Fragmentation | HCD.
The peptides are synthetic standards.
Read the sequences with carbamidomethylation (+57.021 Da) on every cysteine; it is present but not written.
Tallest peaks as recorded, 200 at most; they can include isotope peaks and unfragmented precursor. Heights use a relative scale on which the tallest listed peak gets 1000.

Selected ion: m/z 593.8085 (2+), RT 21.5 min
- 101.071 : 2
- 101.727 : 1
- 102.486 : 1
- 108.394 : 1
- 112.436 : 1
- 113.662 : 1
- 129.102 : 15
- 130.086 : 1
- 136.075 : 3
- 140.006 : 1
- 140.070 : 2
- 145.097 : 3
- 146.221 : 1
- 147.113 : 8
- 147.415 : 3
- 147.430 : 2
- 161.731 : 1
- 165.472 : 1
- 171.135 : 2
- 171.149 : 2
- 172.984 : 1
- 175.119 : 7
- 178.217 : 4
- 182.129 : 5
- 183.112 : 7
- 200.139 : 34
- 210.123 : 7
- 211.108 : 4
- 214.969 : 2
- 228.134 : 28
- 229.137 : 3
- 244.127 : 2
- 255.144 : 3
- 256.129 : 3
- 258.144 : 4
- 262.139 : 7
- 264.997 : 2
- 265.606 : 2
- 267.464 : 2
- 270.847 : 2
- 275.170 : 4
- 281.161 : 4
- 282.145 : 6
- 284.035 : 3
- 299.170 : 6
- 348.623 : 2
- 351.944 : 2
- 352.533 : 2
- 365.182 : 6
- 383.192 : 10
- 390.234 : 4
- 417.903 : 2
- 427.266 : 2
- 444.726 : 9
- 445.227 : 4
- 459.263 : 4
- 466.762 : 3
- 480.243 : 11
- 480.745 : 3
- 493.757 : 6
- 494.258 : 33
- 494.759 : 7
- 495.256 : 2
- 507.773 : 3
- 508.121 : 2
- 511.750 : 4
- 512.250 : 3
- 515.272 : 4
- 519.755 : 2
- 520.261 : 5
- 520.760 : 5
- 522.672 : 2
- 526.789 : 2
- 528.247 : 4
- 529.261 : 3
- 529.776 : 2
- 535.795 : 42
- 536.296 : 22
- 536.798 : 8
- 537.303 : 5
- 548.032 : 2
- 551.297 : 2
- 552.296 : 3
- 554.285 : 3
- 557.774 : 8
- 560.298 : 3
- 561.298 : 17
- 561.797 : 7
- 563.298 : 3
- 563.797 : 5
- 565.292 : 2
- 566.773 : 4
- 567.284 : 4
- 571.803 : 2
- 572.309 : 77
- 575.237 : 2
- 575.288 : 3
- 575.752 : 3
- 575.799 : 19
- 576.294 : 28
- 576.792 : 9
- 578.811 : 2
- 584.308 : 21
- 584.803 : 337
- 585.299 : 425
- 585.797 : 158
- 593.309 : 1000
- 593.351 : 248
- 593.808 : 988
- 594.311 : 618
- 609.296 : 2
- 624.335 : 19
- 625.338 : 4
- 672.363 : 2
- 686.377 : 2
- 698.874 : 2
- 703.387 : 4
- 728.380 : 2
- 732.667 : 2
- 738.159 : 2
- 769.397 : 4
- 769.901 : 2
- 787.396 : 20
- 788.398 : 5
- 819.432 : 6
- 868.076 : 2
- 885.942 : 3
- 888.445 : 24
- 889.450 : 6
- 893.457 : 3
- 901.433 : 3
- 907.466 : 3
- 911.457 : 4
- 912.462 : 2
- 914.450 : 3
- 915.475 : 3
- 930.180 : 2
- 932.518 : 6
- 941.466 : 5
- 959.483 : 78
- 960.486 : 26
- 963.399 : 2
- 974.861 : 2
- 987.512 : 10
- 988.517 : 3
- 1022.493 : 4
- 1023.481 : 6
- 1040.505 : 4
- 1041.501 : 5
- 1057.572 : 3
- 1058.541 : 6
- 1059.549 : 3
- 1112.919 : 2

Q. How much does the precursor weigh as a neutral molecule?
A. A neutral mass of 1185.602 Da follows from (m/z − 1.00728) × 2.

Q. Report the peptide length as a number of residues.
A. 10 residues long.

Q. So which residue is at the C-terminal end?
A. Lysine, i.e. K.

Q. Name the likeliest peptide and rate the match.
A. QVATYSFKDK [0.99]

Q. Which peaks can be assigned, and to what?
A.
ion	m/z
a1	101.071
y1-18	129.102
y1-17	130.086
immonium Y	136.075
y1	147.113
a2	200.139
b2-18	210.123
b2-17	211.108
b2	228.134
b2 13C	229.137
y2-18	244.127
y2	262.139
b3-18	281.161
b3-17	282.145
b3	299.170
b4-17	383.192
y3	390.234
y7^2+	444.726
y7^2+ 13C	445.227
y8^2+	480.243
y8^2+ 13C	480.745
b9-18^2+	511.750
b9-18^2+ 13C	512.250
y9^2+	529.776
prec-18^2+	584.803
prec-17^2+	585.299
prec-17^2+ 13C	585.797
prec^2+	593.808
prec^2+ 13C	594.311
y5	624.335
y5 13C	625.338
y6	787.396
y6 13C	788.398
y7	888.445
y7 13C	889.450
b8-18	907.466
y8-18	941.466
y8	959.483
y8 13C	960.486
b9-18	1022.493
b9-17	1023.481
b9	1040.505
b9 13C	1041.501
y9	1058.541
y9 13C	1059.549

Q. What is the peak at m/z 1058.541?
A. m/z: 1058.541 | Ion: y9 | Description: the last 9 residues (VATYSFKDK), charge 1+

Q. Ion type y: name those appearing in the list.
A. y1, y2, y3, y5, y6, y7, y8 and y9.

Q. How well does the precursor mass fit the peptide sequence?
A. We calculate m/z 593.8088, so the error is -0.5 ppm.